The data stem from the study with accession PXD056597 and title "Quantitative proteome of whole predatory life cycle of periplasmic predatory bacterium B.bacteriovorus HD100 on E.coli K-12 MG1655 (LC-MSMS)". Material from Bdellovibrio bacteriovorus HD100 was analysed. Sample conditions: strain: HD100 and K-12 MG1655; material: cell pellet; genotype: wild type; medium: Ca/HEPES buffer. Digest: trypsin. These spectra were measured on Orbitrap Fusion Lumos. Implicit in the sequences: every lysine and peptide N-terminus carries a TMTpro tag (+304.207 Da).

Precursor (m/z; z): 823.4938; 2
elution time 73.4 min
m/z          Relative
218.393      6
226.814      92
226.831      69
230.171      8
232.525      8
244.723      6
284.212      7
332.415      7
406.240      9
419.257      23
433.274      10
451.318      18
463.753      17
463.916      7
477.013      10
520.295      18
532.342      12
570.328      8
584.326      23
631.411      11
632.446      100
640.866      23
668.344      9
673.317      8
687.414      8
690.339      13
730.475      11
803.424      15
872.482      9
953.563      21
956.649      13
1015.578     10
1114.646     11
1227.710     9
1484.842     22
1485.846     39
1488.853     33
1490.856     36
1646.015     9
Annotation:
690.339	y6
803.424	y7
1015.578	y9
1114.646	y10
1227.710	y11
419.257	b1
532.342	b2
631.411	b3
730.475	b4
956.649	b6
673.317	y6-NH3
First choice: NIVVIIPSTTER - secure, 99%
Calculated mass: 1644.9735 Da
Error: -0.3 ppm
Backbone bonds with an ion: 6 of 11
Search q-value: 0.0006
From protein: cysteine synthase (Bd1710, Q6MMC6)
Location: 287-298
Protein's organism: Bdellovibrio bacteriovorus
Measured neutral mass: 1644.973 Da
Residues the ladder does not order: P7-R12